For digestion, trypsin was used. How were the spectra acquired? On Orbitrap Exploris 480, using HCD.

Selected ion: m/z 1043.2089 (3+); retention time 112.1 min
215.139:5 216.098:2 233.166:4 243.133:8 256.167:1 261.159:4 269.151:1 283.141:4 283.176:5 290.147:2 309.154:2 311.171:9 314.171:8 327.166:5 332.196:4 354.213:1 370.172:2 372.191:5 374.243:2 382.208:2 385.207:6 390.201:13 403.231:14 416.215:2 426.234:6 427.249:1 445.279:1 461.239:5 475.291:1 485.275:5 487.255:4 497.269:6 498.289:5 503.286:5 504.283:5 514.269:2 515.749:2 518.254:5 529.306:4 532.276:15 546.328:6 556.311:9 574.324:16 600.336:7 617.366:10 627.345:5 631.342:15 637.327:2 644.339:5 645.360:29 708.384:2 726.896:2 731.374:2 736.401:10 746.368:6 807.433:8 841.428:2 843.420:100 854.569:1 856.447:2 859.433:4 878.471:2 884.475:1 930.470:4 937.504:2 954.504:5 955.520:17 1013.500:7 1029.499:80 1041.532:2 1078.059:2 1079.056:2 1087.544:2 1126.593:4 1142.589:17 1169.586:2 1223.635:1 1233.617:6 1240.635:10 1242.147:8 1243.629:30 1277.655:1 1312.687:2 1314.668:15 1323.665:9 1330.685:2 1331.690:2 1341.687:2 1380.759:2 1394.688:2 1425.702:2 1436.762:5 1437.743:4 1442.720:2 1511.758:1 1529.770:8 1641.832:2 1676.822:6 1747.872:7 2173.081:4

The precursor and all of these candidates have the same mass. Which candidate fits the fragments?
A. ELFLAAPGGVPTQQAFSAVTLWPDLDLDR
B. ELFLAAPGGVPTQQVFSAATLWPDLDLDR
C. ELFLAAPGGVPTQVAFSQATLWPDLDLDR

Candidate C, ELFLAAPGGVPTQVAFSQATLWPDLDLDR. Matches (b and y ions) = 19 for A, 20 for B and 25 for C.

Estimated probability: 99%
What each peak is: 290.147 -> y2, 403.231 -> y3, 518.254 -> y4, 631.342 -> y5, 746.368 -> y6, 843.420 -> y7, 1029.499 -> y8, 1142.589 -> y9, 1243.629 -> y10, 1314.668 -> y11, 1442.720 -> y12, 1529.770 -> y13, 1676.822 -> y14, 1747.872 -> y15, 2173.081 -> y19, 1242.147 -> y23^2, 1277.655 -> y24^2, 243.133 -> b2, 390.201 -> b3, 503.286 -> b4, 574.324 -> b5, 645.360 -> b6, 856.447 -> b9, 955.520 -> b10, 1380.759 -> b14, 1425.702 -> y12-NH3, 1511.758 -> y13-H2O, 1078.059 -> y19-H2O^2, 1233.617 -> y23-NH3^2, 372.191 -> b3-H2O, 485.275 -> b4-H2O, 556.311 -> b5-H2O, 627.345 -> b6-H2O, 937.504 -> b10-H2O, 215.139 -> a2, 475.291 -> a4, 546.328 -> a5, 617.366 -> a6, 216.098 -> int SQ, 233.166 -> int LF-CO, 256.167 -> int LAA, 261.159 -> int LF, 283.141 -> int APGG, 309.154 -> int PTQ-H2O, 311.171 -> int PGGV, 327.166 -> int PTQ, 332.196 -> int FLA, 374.243 -> int LFL, 426.234 -> int VPTQ, 445.279 -> int LFLA, 497.269 -> int PTQVA, 644.339 -> int PTQVAF